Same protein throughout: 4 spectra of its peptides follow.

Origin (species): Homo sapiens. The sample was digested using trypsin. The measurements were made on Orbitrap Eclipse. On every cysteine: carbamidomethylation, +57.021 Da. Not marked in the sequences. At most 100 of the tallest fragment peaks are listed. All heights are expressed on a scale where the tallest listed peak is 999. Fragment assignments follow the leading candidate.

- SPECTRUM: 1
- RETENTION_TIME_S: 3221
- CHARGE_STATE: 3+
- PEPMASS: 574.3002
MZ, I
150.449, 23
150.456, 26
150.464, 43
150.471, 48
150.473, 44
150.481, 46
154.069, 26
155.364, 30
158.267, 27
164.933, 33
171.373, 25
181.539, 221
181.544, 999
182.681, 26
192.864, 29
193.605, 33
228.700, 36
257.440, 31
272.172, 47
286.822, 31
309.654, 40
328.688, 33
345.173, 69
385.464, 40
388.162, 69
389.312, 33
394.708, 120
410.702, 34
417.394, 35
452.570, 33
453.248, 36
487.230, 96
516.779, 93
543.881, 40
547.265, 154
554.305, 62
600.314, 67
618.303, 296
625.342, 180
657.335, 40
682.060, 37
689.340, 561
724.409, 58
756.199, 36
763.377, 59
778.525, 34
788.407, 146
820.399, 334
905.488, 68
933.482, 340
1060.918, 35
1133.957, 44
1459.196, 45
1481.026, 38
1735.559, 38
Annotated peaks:
272.17: y2
309.65: y5^2
345.17: y6^2
388.16: b3
394.71: y7^2
410.70: b7^2
487.23: b4
516.78: b9^2
547.27: y4
554.31: y5-64
600.31: b5
618.30: y5
625.34: y6-64
689.34: y6
724.41: y7-64
763.38: b6
788.41: y7
820.40: b7
905.49: a8
933.48: b8
Putative peptide: SHYVLYGLVAAM[+15.9949]QPR
Estimated confidence: high, 99%

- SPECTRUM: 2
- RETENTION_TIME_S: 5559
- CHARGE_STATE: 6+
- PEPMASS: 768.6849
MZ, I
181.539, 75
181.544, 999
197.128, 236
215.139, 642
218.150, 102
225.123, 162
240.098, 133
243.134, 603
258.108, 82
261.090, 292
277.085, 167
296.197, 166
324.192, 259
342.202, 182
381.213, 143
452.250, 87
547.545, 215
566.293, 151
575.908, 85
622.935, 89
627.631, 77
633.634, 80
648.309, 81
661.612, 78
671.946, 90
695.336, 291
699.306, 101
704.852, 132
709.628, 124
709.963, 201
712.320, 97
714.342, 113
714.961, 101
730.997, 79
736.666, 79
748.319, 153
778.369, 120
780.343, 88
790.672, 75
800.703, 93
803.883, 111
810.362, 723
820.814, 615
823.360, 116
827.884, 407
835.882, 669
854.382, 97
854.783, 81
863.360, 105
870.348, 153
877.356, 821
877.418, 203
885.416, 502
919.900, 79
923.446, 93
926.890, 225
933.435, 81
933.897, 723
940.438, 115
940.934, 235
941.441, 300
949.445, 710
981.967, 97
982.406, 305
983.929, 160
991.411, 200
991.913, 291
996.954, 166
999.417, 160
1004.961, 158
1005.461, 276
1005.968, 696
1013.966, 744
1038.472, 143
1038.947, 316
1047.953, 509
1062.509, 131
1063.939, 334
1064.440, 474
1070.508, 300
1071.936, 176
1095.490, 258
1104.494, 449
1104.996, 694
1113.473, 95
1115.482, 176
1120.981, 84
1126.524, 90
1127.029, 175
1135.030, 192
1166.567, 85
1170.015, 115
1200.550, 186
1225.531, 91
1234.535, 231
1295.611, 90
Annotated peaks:
197.13: internal-VP
215.14: a2
218.15: y2
225.12: b2-18
240.10: internal-EQ-18
243.13: b2
258.11: internal-EQ
261.09: internal-ME
324.19: b3-18
342.20: b3
381.21: y3
452.25: y4
566.29: y5
622.94: b16^3
648.31: y11^2
695.34: y6
704.85: y12^2
736.67: b19^3
778.37: y13^2
780.34: b20^3
800.70: y20^3
803.88: y14-64^2
810.36: y7
823.36: b21^3
835.88: y14^2
885.42: y15^2
923.45: y8
933.90: b16^2
940.44: y16-18^2
940.93: y16-17^2
941.44: y16-17^2 13C
949.45: y16^2
981.97: y17-64^2
982.41: b17-18^2
991.41: b17^2
991.91: b17^2 13C
1004.96: y17-18^2
1005.46: y17-17^2
1013.97: y17^2
1038.47: y9
1038.95: b18-18^2
1047.95: b18^2
1070.51: y18^2
1095.49: b19-18^2
1104.49: b19^2
1105.00: b19^2 13C
1126.52: y19-17^2
1127.03: y19-17^2 13C
1135.03: y19^2
1166.57: y10
1170.02: b20^2
1200.55: y20^2
1225.53: b21-18^2
1234.54: b21^2
1295.61: y11
Putative peptide: EIVPYNMAHNAEHEACDLLMEIEQVDM[+15.9949]LEKDIDENAYAK
Estimated confidence: high, 99%

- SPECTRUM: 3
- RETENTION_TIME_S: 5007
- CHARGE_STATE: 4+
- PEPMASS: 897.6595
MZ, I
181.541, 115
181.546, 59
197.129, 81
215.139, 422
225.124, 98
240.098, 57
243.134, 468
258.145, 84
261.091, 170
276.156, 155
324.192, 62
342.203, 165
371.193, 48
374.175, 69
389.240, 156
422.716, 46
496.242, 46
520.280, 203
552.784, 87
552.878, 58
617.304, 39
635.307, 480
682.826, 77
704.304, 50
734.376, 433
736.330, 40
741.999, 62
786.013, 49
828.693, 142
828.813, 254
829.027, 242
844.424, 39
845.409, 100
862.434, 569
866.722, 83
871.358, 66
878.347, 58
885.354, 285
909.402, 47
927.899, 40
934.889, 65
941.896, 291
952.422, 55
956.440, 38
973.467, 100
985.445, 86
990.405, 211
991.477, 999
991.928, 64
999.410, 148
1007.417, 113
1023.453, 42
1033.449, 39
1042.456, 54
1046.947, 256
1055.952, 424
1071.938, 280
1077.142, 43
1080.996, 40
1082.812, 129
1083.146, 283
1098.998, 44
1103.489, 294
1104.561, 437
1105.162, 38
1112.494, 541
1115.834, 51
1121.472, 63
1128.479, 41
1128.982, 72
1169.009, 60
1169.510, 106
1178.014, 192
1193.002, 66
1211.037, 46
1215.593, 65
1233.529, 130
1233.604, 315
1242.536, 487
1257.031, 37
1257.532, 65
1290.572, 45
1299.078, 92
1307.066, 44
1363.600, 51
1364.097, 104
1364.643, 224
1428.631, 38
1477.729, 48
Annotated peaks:
197.13: internal-VP
215.14: a2
225.12: b2-18
243.13: b2
258.15: y2-18
261.09: internal-ME
276.16: y2
324.19: b3-18
342.20: b3
371.19: internal-IEQ
374.18: internal-LME
389.24: y3
422.72: y7-18^2
496.24: y8^2
520.28: y4
552.78: y9^2
617.30: y10^2
635.31: y5
682.83: y11^2
704.30: b18^3
734.38: y6
742.00: b19^3
828.69: b21^3
829.03: b21^3 13C
844.42: y7-18
845.41: y7-17
862.43: y7
909.40: b23^3
941.90: b16^2
973.47: y8-18
990.41: b17-18^2
991.48: y8
999.41: b17^2
1023.45: b26^3
1046.95: b18-18^2
1055.95: b18^2
1082.81: y27^3
1083.15: y27^3 13C
1103.49: b19-18^2
1104.56: y9
1112.49: b19^2
1115.83: y28^3
1169.01: b20-18^2
1169.51: b20-17^2
1178.01: b20^2
1215.59: y10-18
1233.53: b21-18^2
1233.60: y10
1242.54: b21^2
1290.57: b22-17^2
1299.08: b22^2
1363.60: b23^2
1364.10: b23^2 13C
1364.64: y11
1477.73: y12
Putative peptide: EIVPYNM[+15.9949]AHNAEHEACDLLMEIEQVDMLEK
Estimated confidence: high, 98%

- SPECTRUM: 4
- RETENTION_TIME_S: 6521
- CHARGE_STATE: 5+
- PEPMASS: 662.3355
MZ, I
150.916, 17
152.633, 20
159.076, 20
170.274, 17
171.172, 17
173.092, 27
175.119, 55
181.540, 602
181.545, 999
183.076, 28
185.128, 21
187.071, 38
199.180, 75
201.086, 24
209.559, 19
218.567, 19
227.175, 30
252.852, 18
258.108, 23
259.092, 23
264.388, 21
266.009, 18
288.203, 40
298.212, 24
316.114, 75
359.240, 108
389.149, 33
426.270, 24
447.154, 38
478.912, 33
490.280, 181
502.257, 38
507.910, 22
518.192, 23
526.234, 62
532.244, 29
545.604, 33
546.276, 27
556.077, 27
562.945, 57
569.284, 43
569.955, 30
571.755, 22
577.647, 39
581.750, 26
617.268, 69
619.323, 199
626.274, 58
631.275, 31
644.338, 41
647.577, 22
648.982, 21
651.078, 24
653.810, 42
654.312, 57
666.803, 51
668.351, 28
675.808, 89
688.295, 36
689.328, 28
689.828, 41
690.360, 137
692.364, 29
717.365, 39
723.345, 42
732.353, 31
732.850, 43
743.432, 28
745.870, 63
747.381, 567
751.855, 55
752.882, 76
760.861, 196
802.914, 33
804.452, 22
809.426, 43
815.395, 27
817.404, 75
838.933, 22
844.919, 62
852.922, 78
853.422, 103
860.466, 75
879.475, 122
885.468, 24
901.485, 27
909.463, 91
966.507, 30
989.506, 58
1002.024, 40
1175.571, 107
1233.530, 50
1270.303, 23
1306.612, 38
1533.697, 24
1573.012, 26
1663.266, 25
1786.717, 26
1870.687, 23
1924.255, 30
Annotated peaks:
159.08: internal-AD-28
173.09: a2
175.12: y1
183.08: b2-18
185.13: internal-IA
187.07: internal-AD
199.18: internal-LI-28
201.09: b2
227.18: internal-LI
258.11: internal-GAE
259.09: internal-EE
288.20: y2
298.21: internal-IAL
316.11: internal-GEE
359.24: y3
389.15: internal-AMGE
447.15: internal-MGEE
490.28: y4
581.75: b12-18^2
617.27: b13-18^2
619.32: y5
626.27: b13^2
653.81: y12^2
654.31: y12^2 13C
666.80: b14-18^2
675.81: b14^2
689.33: y13^2
689.83: y13^2 13C
690.36: y6
723.35: b15-18^2
732.35: b15^2
732.85: b15^2 13C
745.87: y14^2
747.38: y7
751.86: b16-18^2
760.86: b16^2
817.40: b17^2
852.92: b18^2
853.42: b18^2 13C
860.47: y8
885.47: y17-18^2
909.46: b19^2
989.51: y9
1175.57: y11
1233.53: b13-18
1306.61: y12
Putative peptide: EAPADM[+15.9949]GAHQGVAVLGIALIAMGEEIGAEMALR
Estimated confidence: high, 99%

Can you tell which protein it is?
26S proteasome non-ATPase regulatory subunit 2 (PSMD2, Q13200).

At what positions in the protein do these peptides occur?
EIVPYNMAHNAEHEACDLLMEIEQVDMLEK (190-219), EIVPYNMAHNAEHEACDLLMEIEQVDMLEKDIDENAYAK (190-228), EAPADMGAHQGVAVLGIALIAMGEEIGAEMALR (641-673), SHYVLYGLVAAMQPR (814-828).

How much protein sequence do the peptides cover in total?
They account for 87 of the protein's 908 residues (10%).